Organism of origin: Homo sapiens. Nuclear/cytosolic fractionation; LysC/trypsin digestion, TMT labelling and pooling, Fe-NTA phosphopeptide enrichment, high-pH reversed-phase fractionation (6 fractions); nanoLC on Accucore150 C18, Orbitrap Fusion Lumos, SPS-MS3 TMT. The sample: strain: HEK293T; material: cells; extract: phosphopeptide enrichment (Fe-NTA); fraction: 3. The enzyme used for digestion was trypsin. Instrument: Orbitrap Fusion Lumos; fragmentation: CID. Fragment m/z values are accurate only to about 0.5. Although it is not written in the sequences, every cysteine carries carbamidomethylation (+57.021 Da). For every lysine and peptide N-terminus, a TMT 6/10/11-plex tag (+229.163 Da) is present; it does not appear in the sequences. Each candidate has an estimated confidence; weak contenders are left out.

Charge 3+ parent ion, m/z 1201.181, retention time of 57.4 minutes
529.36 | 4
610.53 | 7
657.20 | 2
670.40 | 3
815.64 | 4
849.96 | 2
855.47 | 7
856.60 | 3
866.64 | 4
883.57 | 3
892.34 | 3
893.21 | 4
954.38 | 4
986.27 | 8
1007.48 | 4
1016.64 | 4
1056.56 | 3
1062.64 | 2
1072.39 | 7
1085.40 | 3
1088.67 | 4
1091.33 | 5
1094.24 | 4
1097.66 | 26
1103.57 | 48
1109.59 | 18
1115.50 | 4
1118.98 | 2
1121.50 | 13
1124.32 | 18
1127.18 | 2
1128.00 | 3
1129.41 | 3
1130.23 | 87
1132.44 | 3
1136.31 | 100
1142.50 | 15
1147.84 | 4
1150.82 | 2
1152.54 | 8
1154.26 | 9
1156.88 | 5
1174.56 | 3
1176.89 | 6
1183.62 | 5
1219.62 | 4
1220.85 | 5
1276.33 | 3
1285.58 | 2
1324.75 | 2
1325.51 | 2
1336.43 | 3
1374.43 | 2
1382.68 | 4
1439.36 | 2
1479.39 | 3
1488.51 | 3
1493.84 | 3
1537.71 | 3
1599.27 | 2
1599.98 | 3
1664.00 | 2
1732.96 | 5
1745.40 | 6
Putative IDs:
* VAEPGAEATSS[Phospho]T[Phospho]GEES[Phospho]GSEHPPAVPMHNK (20%)
* VAEPGAEATS[Phospho]ST[Phospho]GEES[Phospho]GSEHPPAVPMHNK (10%)
* VAEPGAEAT[Phospho]S[Phospho]STGEES[Phospho]GSEHPPAVPMHNK (10%)
* VAEPGAEATS[Phospho]S[Phospho]TGEES[Phospho]GSEHPPAVPMHNK (10%)
The fragments leave the site open.
Neutral mass: 3600.521 Da
Fragment ions for the first candidate:
529.36 | 4 <b3>
610.53 | 7 <?>
657.20 | 2 <?>
670.40 | 3 <?>
815.64 | 4 <?>
849.96 | 2 <?>
855.47 | 7 <y5>
856.60 | 3 <y5 M+1>
866.64 | 4 <?>
883.57 | 3 <?>
892.34 | 3 <?>
893.21 | 4 <?>
954.38 | 4 <?>
986.27 | 8 <?>
1007.48 | 4 <?>
1016.64 | 4 <?>
1056.56 | 3 <y17++>
1062.64 | 2 <?>
1072.39 | 7 <?>
1085.40 | 3 <?>
1088.67 | 4 <?>
1091.33 | 5 <?>
1094.24 | 4 <?>
1097.66 | 26 <y18-H3PO4++>
1103.57 | 48 <?>
1109.59 | 18 <?>
1115.50 | 4 <?>
1118.98 | 2 <?>
1121.50 | 13 <?>
1124.32 | 18 <b10-H2O>
1127.18 | 2 <?>
1128.00 | 3 <?>
1129.41 | 3 <?>
1130.23 | 87 <?>
1132.44 | 3 <?>
1136.31 | 100 <?>
1142.50 | 15 <b10>
1147.84 | 4 <?>
1150.82 | 2 <?>
1152.54 | 8 <?>
1154.26 | 9 <?>
1156.88 | 5 <?>
1174.56 | 3 <?>
1176.89 | 6 <?>
1183.62 | 5 <?>
1219.62 | 4 <y9>
1220.85 | 5 <?>
1276.33 | 3 <?>
1285.58 | 2 <?>
1324.75 | 2 <?>
1325.51 | 2 <?>
1336.43 | 3 <?>
1374.43 | 2 <?>
1382.68 | 4 <?>
1439.36 | 2 <?>
1479.39 | 3 <?>
1488.51 | 3 <?>
1493.84 | 3 <?>
1537.71 | 3 <?>
1599.27 | 2 <?>
1599.98 | 3 <?>
1664.00 | 2 <?>
1732.96 | 5 <?>
1745.40 | 6 <?>